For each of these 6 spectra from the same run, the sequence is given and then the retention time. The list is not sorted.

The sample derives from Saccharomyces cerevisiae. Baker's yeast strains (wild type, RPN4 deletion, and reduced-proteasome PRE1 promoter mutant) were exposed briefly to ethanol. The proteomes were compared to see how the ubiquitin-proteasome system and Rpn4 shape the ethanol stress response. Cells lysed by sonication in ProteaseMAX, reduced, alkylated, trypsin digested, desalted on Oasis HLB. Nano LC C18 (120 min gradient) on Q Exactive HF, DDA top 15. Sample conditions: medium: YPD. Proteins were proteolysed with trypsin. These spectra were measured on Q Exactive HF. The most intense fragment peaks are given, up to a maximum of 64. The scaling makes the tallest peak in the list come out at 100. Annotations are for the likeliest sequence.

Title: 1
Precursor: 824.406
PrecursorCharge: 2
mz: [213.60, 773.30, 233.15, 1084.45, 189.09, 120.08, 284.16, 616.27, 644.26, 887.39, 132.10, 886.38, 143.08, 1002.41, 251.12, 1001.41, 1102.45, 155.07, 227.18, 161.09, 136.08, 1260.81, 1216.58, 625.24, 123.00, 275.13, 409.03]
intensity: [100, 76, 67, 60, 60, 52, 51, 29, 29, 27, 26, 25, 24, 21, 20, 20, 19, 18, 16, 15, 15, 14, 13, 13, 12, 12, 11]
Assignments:
* 773.30 = b(6)
* 233.15 = y(2)
* 1084.45 = b(9)-H2O
* 189.09 = internal ST
* 120.08 = imm F
* 616.27 = a(5)
* 644.26 = b(5)
* 887.39 = b(7) isotope
* 132.10 = y(1)
* 886.38 = b(7)
* 1002.41 = b(8) isotope
* 251.12 = a(2)
* 1001.41 = b(8)
* 1102.45 = b(9)
* 227.18 = internal IL
* 161.09 = internal ST-CO
Putative peptide: MFNNHEIDTILSTL, 99%
RT: 103.6 min

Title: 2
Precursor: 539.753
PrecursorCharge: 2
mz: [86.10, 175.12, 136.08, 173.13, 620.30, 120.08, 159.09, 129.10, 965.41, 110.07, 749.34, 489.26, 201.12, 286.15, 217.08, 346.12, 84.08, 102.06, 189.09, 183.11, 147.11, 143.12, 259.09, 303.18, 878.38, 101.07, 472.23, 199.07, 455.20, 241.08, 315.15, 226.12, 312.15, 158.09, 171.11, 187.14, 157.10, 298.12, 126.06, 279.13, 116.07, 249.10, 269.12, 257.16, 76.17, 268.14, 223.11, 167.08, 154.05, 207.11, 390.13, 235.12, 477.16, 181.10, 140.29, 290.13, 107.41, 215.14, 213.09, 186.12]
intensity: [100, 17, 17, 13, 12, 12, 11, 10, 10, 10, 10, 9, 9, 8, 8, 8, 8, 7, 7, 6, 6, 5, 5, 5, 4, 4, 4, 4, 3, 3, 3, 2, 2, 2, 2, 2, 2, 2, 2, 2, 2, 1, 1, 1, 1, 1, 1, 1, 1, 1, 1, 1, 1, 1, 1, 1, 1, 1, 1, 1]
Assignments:
* 86.10 = imm L/I
* 175.12 = y(1)
* 173.13 = a(2)
* 620.30 = y(4)
* 159.09 = imm W
* 965.41 = y(7)
* 749.34 = y(5)
* 489.26 = y(3)
* 201.12 = b(2)
* 286.15 = y(2)-NH3
* 217.08 = internal SE
* 346.12 = internal SEE
* 102.06 = imm E
* 189.09 = internal SE-CO
* 183.11 = b(2)-H2O
* 259.09 = internal EE
* 303.18 = y(2)
* 878.38 = y(6)
* 101.07 = imm Q
* 472.23 = y(3)-NH3
* 199.07 = internal SE-H2O
* 241.08 = internal EE-H2O
* 315.15 = internal WQ
* 312.15 = b(3)-H2O
* 158.09 = y(1)-NH3
* 390.13 = internal EEM
* 477.16 = internal SEEM
Putative peptide: ISEEMWQR, 99%
RT: 46.4 min

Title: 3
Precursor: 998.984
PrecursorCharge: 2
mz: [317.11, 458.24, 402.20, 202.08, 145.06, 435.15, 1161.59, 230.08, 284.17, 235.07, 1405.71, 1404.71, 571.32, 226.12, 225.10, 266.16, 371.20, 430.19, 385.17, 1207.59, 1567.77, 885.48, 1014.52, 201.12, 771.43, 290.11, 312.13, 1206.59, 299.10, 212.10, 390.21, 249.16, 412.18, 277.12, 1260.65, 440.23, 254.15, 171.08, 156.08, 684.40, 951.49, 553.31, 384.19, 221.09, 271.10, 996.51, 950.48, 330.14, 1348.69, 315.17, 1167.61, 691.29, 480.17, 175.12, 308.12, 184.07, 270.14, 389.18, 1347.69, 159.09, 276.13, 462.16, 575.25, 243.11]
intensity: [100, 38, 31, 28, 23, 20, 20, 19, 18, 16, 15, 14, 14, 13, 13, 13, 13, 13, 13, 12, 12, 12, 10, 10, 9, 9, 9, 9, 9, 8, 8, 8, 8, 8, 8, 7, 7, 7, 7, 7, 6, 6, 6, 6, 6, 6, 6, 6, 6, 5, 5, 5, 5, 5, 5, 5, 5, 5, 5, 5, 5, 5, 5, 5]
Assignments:
* 317.11 = b(4)
* 458.24 = y(4)
* 402.20 = a(5)
* 202.08 = b(3)
* 145.06 = b(2)
* 1161.59 = y(10)
* 230.08 = internal GGD
* 284.17 = y(2)
* 1405.71 = y(13) isotope
* 1404.71 = y(13)
* 571.32 = y(5)
* 225.10 = internal SH
* 266.16 = y(2)-H2O
* 371.20 = y(3)
* 430.19 = b(5)
* 1567.77 = y(14)
* 885.48 = y(8)
* 1014.52 = y(9)
* 201.12 = internal SL
* 771.43 = y(7)
* 290.11 = internal YGS-H2O
* 312.13 = internal SSH
* 299.10 = b(4)-H2O
* 412.18 = b(5)-H2O
* 277.12 = internal FE
* 1260.65 = y(11)
* 440.23 = y(4)-H2O
* 684.40 = y(6)
* 553.31 = y(5)-H2O
* 221.09 = internal YG
* 996.51 = y(9)-H2O
* 1348.69 = y(12) isotope
* 315.17 = internal NSL
* 308.12 = internal YGS
* 184.07 = b(3)-H2O
* 1347.69 = y(12)
* 575.25 = b(6)-H2O
Putative peptide: SGGDIYGSVFENSLISSHK, 99%
RT: 73.6 min

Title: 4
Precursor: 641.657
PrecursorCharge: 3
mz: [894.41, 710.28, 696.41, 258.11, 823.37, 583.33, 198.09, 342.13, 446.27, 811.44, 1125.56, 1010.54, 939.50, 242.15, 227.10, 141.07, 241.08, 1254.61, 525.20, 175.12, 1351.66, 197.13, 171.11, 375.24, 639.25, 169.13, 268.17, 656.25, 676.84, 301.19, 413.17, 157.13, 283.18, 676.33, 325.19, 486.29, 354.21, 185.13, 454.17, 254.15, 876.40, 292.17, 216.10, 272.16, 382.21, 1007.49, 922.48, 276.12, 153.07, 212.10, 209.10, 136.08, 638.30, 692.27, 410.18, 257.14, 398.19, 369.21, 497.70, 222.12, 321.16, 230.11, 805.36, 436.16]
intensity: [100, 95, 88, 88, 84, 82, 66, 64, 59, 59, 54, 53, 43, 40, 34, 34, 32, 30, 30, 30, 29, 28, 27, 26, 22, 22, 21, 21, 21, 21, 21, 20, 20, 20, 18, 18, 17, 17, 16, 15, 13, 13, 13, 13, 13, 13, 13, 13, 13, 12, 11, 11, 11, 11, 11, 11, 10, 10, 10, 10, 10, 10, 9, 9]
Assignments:
* 696.41 = y(6)
* 583.33 = y(5)
* 198.09 = b(3)-H2O
* 342.13 = internal PED
* 446.27 = y(4)
* 811.44 = y(7)
* 1125.56 = y(10)
* 1010.54 = y(9)
* 939.50 = y(8)
* 242.15 = internal GLA
* 141.07 = b(2)-H2O
* 1254.61 = y(11)
* 175.12 = y(1)
* 1351.66 = y(12)
* 375.24 = y(3)
* 656.25 = internal PEDAQD
* 676.84 = y(12)++ isotope
* 413.17 = internal PEDA
* 676.33 = y(12)++
* 254.15 = internal TGL-H2O
* 292.17 = y(5)++
* 216.10 = b(3)
* 272.16 = internal TGL
* 382.21 = b(5)-H2O
* 922.48 = y(8)-NH3
Putative peptide: GTGLAATPEDAQDIHASIR, 99%
RT: 51.2 min

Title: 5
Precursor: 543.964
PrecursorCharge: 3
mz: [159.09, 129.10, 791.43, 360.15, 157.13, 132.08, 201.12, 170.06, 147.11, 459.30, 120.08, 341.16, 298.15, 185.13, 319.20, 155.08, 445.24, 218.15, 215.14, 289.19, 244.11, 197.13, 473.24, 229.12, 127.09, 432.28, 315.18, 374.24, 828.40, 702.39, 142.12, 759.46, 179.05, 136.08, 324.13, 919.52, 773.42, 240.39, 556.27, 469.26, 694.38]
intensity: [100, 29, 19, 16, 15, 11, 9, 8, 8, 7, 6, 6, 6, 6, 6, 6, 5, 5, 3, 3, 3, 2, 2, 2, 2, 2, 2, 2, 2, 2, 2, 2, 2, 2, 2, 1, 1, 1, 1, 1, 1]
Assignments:
* 159.09 = imm W
* 129.10 = y(1)-H2O
* 791.43 = y(7)
* 360.15 = internal PFD
* 157.13 = a(2)
* 201.12 = y(2)-NH3
* 147.11 = y(1)
* 120.08 = imm F
* 341.16 = internal WPG
* 185.13 = b(2)
* 319.20 = y(3)
* 155.08 = internal PG
* 218.15 = y(2)
* 215.14 = internal IT
* 244.11 = internal GW
* 197.13 = internal IT-H2O
* 473.24 = internal PFDI
* 229.12 = internal DI
* 127.09 = internal PG-CO
* 432.28 = y(4)
* 315.18 = internal WK
* 919.52 = y(8)
* 773.42 = y(7)-H2O
* 469.26 = internal PGWK
* 694.38 = y(6)
Putative peptide: ALWPGWKPFDITAK, 99%
RT: 85.3 min

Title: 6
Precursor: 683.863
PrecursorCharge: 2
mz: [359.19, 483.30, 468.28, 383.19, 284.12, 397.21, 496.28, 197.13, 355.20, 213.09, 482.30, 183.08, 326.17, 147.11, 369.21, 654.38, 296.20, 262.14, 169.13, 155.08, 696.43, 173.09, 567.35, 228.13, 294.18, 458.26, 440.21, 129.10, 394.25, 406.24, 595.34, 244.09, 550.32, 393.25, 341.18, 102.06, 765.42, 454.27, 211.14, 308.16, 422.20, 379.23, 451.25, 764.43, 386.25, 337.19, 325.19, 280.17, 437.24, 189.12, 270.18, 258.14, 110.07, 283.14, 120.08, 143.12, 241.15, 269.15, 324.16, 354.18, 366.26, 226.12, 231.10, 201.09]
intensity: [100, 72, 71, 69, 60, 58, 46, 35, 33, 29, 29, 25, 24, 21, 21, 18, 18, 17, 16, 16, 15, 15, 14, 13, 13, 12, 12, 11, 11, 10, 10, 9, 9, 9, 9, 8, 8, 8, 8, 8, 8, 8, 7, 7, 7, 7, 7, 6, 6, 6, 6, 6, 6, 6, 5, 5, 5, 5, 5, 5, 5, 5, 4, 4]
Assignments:
* 359.19 = y(3)
* 183.08 = b(2)-H2O
* 147.11 = y(1)
* 654.38 = y(6)
* 296.20 = internal PVV
* 262.14 = y(2)
* 173.09 = a(2)
* 458.26 = y(4)
* 129.10 = y(1)-H2O
* 244.09 = internal ADG
* 393.25 = internal PVVP
* 341.18 = y(3)-H2O
* 102.06 = a(1)
* 765.42 = y(7)-NH3
* 764.43 = y(7)-H2O
* 325.19 = internal VQP
* 270.18 = internal GLV
* 201.09 = b(2)
Putative peptide: EADGLVQPVVPDK, 99%
RT: 57.2 min